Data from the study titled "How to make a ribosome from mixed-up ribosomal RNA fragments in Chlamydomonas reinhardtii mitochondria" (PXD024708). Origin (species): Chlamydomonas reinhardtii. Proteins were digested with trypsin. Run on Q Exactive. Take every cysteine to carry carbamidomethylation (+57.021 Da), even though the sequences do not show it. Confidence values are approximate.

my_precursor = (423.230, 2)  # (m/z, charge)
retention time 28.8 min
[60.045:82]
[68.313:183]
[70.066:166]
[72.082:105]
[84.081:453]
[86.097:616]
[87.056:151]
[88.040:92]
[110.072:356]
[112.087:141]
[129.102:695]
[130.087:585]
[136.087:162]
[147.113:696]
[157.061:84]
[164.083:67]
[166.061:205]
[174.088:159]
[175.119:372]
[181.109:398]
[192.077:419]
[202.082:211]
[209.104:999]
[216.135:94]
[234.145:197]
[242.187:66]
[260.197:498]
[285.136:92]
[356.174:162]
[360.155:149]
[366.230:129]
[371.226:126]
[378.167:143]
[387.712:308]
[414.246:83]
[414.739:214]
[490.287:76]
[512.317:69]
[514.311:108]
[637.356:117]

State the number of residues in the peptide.
Number of residues: 7.

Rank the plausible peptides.
1. AHFTEIK | 98%

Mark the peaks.
84.081 = Imm-K-NH3 | 86.097 = Imm-L/I | 110.072 = Imm-H | 129.102 = y1-H2O | 130.087 = y1-NH3 | 147.113 = y1 | 181.109 = a2 | 209.104 = b2 | 242.187 = y2-H2O | 260.197 = y2 | 285.136 = int HF | 356.174 = b3 | 360.155 = int FTE-H2O | 371.226 = y3-H2O | 378.167 = int FTE | 387.712 = y6++ | 490.287 = y4 | 637.356 = y5

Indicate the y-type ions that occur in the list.
y1, y2, y4, y5 and y6.

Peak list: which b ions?
b2 and b3.

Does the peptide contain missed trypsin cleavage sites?
None were missed.